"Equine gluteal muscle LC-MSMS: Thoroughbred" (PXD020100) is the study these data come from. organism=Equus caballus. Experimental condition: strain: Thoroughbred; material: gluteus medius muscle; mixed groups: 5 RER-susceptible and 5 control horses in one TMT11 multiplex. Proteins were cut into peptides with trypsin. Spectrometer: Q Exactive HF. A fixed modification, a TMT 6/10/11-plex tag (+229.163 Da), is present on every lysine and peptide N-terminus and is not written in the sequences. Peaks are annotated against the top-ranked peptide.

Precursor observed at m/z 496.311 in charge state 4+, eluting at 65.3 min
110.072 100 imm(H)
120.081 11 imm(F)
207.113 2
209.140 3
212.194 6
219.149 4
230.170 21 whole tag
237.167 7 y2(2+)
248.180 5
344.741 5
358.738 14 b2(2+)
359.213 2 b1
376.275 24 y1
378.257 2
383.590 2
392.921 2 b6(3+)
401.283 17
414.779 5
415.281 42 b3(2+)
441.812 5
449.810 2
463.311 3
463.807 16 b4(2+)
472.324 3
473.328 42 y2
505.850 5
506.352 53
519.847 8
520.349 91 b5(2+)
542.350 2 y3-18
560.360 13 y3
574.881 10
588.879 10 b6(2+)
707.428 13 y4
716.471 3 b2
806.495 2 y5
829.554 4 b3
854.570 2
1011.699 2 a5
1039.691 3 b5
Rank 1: EKIPLHVFSPK (confident)
Modifications: only the fixed ones | Elemental formula: C86[13C]12H159N18[15N]3O21 | Share of listed intensity explained: 75% | Bond coverage: 10 of 10 | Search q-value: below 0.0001 | From protein: PDZ and LIM domain 5 (PDLIM5, A0A5F5PRT5) | Residues: 210-220 | Protein's organism: Equus caballus | Observed mass: 1981.215 Da | Stretches of unproven order: none